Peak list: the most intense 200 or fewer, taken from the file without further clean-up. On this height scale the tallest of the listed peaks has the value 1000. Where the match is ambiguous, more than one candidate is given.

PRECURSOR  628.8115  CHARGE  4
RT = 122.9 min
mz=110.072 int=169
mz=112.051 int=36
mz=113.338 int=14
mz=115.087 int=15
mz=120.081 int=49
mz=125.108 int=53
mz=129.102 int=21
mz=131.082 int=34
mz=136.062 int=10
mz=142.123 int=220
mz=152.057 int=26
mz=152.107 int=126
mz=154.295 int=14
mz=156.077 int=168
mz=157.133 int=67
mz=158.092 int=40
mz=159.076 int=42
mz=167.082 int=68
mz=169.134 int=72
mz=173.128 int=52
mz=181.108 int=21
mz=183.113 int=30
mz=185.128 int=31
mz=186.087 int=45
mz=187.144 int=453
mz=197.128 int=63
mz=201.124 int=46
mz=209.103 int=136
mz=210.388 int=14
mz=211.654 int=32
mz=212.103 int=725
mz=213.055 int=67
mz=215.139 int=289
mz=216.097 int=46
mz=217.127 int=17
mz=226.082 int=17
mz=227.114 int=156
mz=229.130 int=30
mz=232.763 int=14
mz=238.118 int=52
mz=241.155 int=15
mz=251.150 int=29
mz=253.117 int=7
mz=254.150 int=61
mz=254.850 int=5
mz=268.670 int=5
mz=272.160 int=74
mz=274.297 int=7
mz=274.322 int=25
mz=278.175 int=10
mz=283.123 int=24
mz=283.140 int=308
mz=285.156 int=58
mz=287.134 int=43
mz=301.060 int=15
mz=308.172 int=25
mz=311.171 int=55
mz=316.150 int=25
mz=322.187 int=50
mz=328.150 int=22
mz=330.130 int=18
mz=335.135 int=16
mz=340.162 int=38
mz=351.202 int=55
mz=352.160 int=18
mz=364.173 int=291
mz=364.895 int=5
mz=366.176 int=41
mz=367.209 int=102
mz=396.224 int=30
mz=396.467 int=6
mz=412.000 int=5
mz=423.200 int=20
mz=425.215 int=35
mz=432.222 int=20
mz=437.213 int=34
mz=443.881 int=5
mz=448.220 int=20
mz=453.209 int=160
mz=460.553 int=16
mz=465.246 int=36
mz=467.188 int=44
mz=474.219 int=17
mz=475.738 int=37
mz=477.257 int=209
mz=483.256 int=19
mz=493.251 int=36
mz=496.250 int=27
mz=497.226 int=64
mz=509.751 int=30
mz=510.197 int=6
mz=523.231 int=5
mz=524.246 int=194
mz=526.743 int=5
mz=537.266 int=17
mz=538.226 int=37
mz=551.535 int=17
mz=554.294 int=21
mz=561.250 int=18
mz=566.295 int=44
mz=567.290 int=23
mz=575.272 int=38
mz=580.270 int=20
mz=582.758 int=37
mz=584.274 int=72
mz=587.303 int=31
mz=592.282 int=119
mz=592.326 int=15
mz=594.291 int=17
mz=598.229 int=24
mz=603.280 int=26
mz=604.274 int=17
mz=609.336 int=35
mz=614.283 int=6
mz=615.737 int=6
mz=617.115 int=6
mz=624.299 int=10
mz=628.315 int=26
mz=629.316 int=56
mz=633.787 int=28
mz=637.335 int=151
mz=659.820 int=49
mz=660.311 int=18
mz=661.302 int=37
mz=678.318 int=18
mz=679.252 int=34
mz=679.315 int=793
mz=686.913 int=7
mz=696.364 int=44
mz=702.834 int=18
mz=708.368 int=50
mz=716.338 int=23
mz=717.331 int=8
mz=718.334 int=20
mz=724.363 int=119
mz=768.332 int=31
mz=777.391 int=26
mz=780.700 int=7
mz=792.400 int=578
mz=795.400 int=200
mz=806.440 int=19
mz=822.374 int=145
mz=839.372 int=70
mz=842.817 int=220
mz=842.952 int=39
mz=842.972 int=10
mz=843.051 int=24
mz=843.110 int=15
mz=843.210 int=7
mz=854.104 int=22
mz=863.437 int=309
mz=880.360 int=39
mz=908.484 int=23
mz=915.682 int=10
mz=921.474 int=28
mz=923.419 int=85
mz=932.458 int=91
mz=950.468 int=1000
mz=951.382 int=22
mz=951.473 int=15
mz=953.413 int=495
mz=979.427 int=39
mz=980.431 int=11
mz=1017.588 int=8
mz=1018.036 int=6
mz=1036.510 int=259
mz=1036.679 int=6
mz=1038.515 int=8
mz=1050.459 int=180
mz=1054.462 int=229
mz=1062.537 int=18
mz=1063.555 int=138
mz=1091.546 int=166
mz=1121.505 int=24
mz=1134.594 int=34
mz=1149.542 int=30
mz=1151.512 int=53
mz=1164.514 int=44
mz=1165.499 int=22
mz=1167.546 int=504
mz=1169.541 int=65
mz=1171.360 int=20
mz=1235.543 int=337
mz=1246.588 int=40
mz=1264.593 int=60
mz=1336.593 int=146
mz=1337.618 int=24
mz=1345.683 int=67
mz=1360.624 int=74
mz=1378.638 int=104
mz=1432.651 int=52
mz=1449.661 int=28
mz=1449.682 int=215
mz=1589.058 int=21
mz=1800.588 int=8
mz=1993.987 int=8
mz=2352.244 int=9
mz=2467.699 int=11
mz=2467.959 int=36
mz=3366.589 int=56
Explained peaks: 156.08 -> y1; 227.11 -> y2; 364.17 -> y3; 477.26 -> y4; 592.28 -> y5; 679.32 -> y6; 340.16 -> y6++; 792.40 -> y7; 863.44 -> y8; 432.22 -> y8++; 950.47 -> y9; 475.74 -> y9++; 1063.56 -> y10; 1134.59 -> y11; 1345.68 -> y13; 1149.54 -> y22++; 215.14 -> b2; 921.47 -> b9; 1036.51 -> b10; 1167.55 -> b11; 584.27 -> b11++; 1264.59 -> b12; 1378.64 -> b13; 1449.68 -> b14; 209.10 -> y2-H2O; 661.30 -> y6-H2O; 932.46 -> y9-H2O; 197.13 -> b2-H2O; 311.17 -> b3-H2O; 509.75 -> b10-H2O++; 575.27 -> b11-H2O++; 1246.59 -> b12-H2O; 1360.62 -> b13-H2O; 1432.65 -> b14-NH3; 716.34 -> b14-H2O++; 187.14 -> a2; 131.08 -> internal-SA-CO; 157.13 -> internal-AL-CO; 158.09 -> internal-NA-CO; 159.08 -> internal-SA; 173.13 -> internal-LS-CO; 183.11 -> internal-LS-H2O; 185.13 -> internal-AL; 186.09 -> internal-NA; 201.12 -> internal-LS; 212.10 -> internal-PN; 216.10 -> internal-TN; 251.15 -> internal-LH; 254.15 -> internal-ALS-H2O; 272.16 -> internal-ALS; 283.14 -> internal-PNA; 285.16 -> internal-NAV; 287.13 -> internal-TNA; 308.17 -> internal-VAH; 316.15 -> internal-LSD; 322.19 -> internal-LHA; 330.13 -> internal-VDD; 352.16 -> internal-HVD; 366.18 -> internal-DLH; 396.22 -> internal-PNAL; 423.20 -> internal-AHVD; 437.21 -> internal-DLHA; 453.21 -> internal-SDLH; 467.19 -> internal-HVDD; 483.26 -> internal-PNALS; 554.29 -> internal-PNALSA; 110.07 -> imm H; 951.47 -> y9 iso1
Interpretation: LTNAVAHVDDMPNALSALSDLHAH (prob. 0.99)
Modified residues: none
Chemical formula: C107H170N32O36S
Theoretical neutral mass: 2511.2176 Da
Precursor mass error: -0.3 ppm
Matched intensity: 60%
Backbone bonds with an ion: 16 of 23
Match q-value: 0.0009
Protein's organism: Homo sapiens
Order not fixed by the main ion series: L1-T2, N3-D9

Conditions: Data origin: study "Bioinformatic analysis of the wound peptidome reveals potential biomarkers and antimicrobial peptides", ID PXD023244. Sample organism: Homo sapiens. The sample: material: wound fluid; method: Q Exactive HF-X, label free, data-dependent acquisition. No protease digestion was performed before the peptides were measured.